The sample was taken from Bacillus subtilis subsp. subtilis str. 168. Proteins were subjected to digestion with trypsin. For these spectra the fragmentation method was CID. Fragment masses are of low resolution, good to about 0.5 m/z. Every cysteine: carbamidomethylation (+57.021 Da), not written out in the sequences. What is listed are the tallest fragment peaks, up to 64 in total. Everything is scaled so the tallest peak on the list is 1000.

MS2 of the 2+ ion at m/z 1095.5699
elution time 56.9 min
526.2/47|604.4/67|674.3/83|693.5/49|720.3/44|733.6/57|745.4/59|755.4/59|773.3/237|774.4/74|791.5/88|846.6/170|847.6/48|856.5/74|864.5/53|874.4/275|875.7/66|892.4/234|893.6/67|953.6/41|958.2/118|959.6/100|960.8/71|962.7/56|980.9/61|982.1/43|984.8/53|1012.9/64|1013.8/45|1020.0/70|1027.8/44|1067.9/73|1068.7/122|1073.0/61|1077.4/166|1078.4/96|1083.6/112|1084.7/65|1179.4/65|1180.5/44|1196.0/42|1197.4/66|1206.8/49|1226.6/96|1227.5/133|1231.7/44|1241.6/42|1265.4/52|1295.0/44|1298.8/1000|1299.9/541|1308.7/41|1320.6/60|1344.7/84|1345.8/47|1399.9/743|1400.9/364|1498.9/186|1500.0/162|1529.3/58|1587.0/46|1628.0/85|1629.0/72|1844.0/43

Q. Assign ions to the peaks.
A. 604.4: y6, 733.6: y7 +E, 846.6: y8 +L, 959.6: y9 +L, 1298.8: y12 +PEL, 1399.9: y13 +T, 1498.9: y14 +V, 1628.0: y15 +E, 958.2: y18++ +EGT, 791.5: b8, 892.4: b9 +T, 1231.7: b12 +PEL, 1344.7: b13 +L, 1844.0: b18, 674.3: b7-H2O, 773.3: b8-H2O, 874.4: b9-H2O, 864.5: a9, 847.6: y8 M+1, 1299.9: y12 M+1, 1345.8: b13 M+1, 1400.9: y13 M+1, 1500.0: y14 M+1, 1629.0: y15 M+1

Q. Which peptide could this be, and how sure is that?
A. GFAEGTEVTPELLLETGVISK (0.99)

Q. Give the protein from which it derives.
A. Large ribosomal subunit protein uL15 (rplO, P19946), residues 84 to 104.

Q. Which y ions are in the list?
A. y6, y7, y8, y9, y12, y13, y14, y15 and y18.

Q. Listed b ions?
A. b8, b9, b12, b13 and b18.

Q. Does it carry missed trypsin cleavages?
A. None were missed.